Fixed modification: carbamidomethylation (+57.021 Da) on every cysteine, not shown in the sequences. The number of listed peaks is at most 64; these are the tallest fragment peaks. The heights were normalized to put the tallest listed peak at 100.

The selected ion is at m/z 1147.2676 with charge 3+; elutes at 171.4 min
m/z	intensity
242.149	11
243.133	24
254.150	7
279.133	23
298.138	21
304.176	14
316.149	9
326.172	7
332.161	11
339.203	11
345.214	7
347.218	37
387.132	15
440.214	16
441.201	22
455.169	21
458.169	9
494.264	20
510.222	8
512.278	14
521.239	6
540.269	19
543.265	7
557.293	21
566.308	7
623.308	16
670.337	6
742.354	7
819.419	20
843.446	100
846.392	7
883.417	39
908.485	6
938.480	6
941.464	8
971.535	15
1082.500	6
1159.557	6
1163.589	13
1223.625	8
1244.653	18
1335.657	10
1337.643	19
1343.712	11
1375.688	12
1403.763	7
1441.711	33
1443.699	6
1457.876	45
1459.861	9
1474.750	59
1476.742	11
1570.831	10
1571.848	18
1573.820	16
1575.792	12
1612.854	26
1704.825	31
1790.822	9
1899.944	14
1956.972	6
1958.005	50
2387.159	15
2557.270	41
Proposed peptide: QITDVVNIGIGGSDLGPVMVTECLKPYASHIR
Certainty: high
Modified residues: only the fixed ones
Chemical formula: C150H247N41O47S2
Explained intensity: 44%
Bonds covered: 11 of 31
Organism: Schistosoma mansoni
Neutral mass: 3438.781 Da
Order taken from the database: Q1-I2, T3-V5, V6-I8, G9-I10, G11-L15, G16-V18, T21-E22, C23-L24, P26-R32
Assignments:
242.149	11	b2+
243.133	24	n/a
254.150	7	internal-GPV
279.133	23	n/a
298.138	21	internal-TDV-H2O
304.176	14	n/a
316.149	9	internal-TDV
326.172	7	b3-NH3+
332.161	11	internal-MVT
339.203	11	n/a
345.214	7	n/a
347.218	37	n/a
387.132	15	n/a
440.214	16	b4-H2O+
441.201	22	b4-NH3+
455.169	21	n/a
458.169	9	n/a
494.264	20	n/a
510.222	8	n/a
512.278	14	n/a
521.239	6	n/a
540.269	19	b5-NH3+
543.265	7	n/a
557.293	21	b5+
566.308	7	y5-NH3+
623.308	16	n/a
670.337	6	n/a
742.354	7	n/a
819.419	20	n/a
843.446	100	y7+
846.392	7	n/a
883.417	39	n/a
908.485	6	n/a
938.480	6	n/a
941.464	8	n/a
971.535	15	y8+
1082.500	6	n/a
1159.557	6	n/a
1163.589	13	n/a
1223.625	8	n/a
1244.653	18	y10+
1335.657	10	n/a
1337.643	19	n/a
1343.712	11	n/a
1375.688	12	n/a
1403.763	7	n/a
1441.711	33	n/a
1443.699	6	n/a
1457.876	45	n/a
1459.861	9	n/a
1474.750	59	y12+
1476.742	11	n/a
1570.831	10	n/a
1571.848	18	n/a
1573.820	16	y13+
1575.792	12	n/a
1612.854	26	n/a
1704.825	31	y14+
1790.822	9	n/a
1899.944	14	n/a
1956.972	6	n/a
1958.005	50	y17+
2387.159	15	y22+
2557.270	41	y24+

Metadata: Species: Schistosoma mansoni. The sample: material: male head; time: adult, 45 days after mouse infection; sex: male. Digestion: trypsin.